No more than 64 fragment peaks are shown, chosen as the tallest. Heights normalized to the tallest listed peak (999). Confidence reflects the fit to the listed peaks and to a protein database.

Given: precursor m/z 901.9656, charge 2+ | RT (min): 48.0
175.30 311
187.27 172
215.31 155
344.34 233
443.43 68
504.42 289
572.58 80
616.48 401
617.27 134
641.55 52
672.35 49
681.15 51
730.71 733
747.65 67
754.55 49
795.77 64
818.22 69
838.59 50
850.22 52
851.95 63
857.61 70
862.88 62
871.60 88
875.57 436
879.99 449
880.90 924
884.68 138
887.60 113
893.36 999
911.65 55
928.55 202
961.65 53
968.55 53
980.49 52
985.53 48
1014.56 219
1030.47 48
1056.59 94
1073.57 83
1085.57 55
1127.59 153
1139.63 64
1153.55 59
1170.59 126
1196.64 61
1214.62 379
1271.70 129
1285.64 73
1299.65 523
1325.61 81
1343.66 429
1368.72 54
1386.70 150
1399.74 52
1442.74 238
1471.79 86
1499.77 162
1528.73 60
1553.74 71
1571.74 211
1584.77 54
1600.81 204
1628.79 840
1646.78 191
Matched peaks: 175.30 y1, 504.42 y4, 747.65 y6, 875.57 y8, 616.48 y11 2+, 681.15 y12 2+, 730.71 y13 2+, 215.31 b2, 344.34 b3, 443.43 b4, 572.58 b5, 928.55 b8, 985.53 b9, 1056.59 b10, 1170.59 b11, 1299.65 b12, 1386.70 b13, 1499.77 b14, 1628.79 b15, 857.61 y8-H2O, 1014.56 y9-NH3, 1127.59 y10-NH3, 1442.74 y13-NH3, 1571.74 y14-NH3, 754.55 b7-H2O, 911.65 b8-NH3, 968.55 b9-NH3, 1153.55 b11-NH3, 1368.72 b13-H2O, 187.27 a2, 1271.70 a12, 1471.79 a14, 1600.81 a15, 893.36 p-H2O 2+
Proposed peptide: TLEVESLRGANESLER 99%
Modifications: none | Calculated monoisotopic mass: 1801.9170 Da | Mass error: -0.2 ppm | Intensity explained: 65% | From protein: Alpha-internexin (INA, A0A6J0TDK1) | Order taken from the database: T1-L2, S6-R8

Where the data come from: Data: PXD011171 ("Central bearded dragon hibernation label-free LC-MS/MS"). Origin (species): Pogona vitticeps. Digested with trypsin. Tandem mass spectra were obtained on Orbitrap Fusion Lumos. Low-resolution MS/MS; allow 0.5 m/z on fragment masses.